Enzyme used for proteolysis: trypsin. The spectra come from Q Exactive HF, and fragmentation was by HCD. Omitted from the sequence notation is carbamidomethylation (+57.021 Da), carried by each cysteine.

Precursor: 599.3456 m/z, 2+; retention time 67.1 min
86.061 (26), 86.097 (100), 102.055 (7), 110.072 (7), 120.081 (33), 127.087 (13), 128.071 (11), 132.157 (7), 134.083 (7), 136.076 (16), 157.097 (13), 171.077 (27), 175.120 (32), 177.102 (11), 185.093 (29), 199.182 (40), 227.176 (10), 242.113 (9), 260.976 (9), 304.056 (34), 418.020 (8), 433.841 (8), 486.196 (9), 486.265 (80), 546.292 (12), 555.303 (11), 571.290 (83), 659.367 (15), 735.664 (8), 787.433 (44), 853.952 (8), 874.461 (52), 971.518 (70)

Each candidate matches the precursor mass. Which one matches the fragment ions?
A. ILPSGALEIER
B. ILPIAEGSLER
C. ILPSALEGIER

A. Ion matches (b and y): 8 for A, 5 for B and 6 for C.

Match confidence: 99%
Peak annotations:
| m/z | ion |
|---|---|
| 86.10 | immonium L/I |
| 102.06 | immonium E |
| 157.10 | int(PS-CO) |
| 175.12 | y1 |
| 185.09 | int(PS) |
| 199.18 | a2 |
| 227.18 | b2 |
| 242.11 | int(PSG) |
| 486.27 | y9^2 |
| 546.29 | y4 |
| 659.37 | y5 |
| 787.43 | y7 |
| 874.46 | y8 |
| 971.52 | y9 |